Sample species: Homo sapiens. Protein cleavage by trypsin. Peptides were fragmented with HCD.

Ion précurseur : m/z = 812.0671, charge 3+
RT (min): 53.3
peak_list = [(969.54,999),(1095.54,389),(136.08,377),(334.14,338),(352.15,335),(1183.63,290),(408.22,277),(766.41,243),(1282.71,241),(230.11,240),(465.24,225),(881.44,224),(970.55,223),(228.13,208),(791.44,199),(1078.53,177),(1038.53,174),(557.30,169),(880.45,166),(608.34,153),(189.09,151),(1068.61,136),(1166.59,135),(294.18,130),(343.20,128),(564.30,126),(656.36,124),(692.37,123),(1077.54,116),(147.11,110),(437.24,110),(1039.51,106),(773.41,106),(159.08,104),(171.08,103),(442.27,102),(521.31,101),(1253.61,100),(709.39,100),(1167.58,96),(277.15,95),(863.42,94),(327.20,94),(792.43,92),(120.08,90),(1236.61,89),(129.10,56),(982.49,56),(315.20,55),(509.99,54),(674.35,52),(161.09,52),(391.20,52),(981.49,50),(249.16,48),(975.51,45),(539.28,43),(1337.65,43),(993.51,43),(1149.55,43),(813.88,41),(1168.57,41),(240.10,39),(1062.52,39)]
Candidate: TSYIVQVMASTSAGGTNGTSINFK
Assignment confidence: 99%
Modified residues: none
Molecular formula: C104H168N28O37S
Bond coverage: 20 of 23
Protein: Interleukin-31 receptor subunit alpha (IL31RA, Q8NI17)
Residues: 488-511
Species: Homo sapiens
Fragment ions: 147.11 [y1] | 294.18 [y2] | 408.22 [y3] | 521.31 [y4] | 608.34 [y5] | 709.39 [y6] | 766.41 [y7] | 880.45 [y8] | 981.49 [y9] | 1038.53 [y10] | 1095.54 [y11] | 1166.59 [y12] | 1253.61 [y13] | 189.09 [b2] | 352.15 [b3] | 465.24 [b4] | 564.30 [b5] | 692.37 [b6] | 791.44 [b7] | 993.51 [b9] | 129.10 [y1-18] | 277.15 [y2-17] | 391.20 [y3-17] | 863.42 [y8-17] | 1077.54 [y11-18] | 1078.53 [y11-17] | 539.28 [y11-18^2] | 1149.55 [y12-17] | 1337.65 [y14-17] | 813.88 [y17-17^2] | 171.08 [b2-18] | 334.14 [b3-18] | 674.35 [b6-18] | 773.41 [b7-18] | 975.51 [b9-18] | 1062.52 [b10-18] | 161.09 [a2] | 437.24 [a4] | 159.08 [internal AS] | 228.13 [internal VQ] | 327.20 [internal VQV] | 120.08 [F immonium] | 136.08 [Y immonium] | 982.49 [y9 iso1]